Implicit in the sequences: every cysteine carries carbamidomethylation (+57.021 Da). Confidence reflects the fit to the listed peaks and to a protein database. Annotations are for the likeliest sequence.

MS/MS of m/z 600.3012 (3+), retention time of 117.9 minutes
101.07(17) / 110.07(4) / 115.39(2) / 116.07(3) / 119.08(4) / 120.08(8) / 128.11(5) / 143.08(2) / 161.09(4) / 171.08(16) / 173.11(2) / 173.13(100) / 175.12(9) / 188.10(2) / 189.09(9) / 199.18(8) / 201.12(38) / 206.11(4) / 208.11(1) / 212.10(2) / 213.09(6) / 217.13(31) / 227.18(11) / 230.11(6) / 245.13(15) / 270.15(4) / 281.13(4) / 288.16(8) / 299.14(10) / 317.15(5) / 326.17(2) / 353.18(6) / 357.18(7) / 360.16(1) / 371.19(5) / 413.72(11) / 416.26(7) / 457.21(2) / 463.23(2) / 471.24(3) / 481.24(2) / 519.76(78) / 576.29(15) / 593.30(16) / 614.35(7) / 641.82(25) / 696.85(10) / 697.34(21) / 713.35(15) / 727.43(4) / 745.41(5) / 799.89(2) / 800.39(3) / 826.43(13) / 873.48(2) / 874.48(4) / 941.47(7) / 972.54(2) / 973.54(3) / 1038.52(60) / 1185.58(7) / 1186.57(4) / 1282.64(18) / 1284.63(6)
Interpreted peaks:
y1 175.12
y4 416.26
y5 576.29
y6 713.35
y6(2+) 357.18
y7 826.43
y7(2+) 413.72
y8 941.47
y8(2+) 471.24
y9 1038.52
y9(2+) 519.76
y10 1185.58
y10(2+) 593.30
y11 1282.64
y11(2+) 641.82
y14(2+) 799.89
b2 201.12
b3 288.16
y12-18(2+) 696.85
y12-17(2+) 697.34
b3-18 270.15
b4-18 371.19
a2 173.13
internal ST-28 161.09
internal ST-18 171.08
internal ST 189.09
internal TQ-18 212.10
internal PD 213.09
internal PF-28 217.13
internal TQ 230.11
internal PF 245.13
internal STQ-18 299.14
internal STQ 317.15
internal PDL 326.17
internal FPD 360.16
internal PFPD 457.21
internal PDLH 463.23
imm(Q) 101.07
imm(H) 110.07
imm(F) 120.08
Best match: SISTQPFPDLHCGALR (prob. 99%)
PTMs: only the fixed ones
Molecular formula: C78H123N23O24S
Theoretical neutral mass: 1797.8832 Da
Share of listed intensity explained: 87%
Neutral mass: 1797.882 Da
Order not fixed by the main ion series: S1-I2, T4-Q5, G13-L15

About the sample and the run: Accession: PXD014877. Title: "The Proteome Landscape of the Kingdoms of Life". Sample details: organism: Gallus gallus; fraction: high-pH fraction 7. Proteolytic enzyme: trypsin. Fragmentation by HCD; spectra measured on Q Exactive.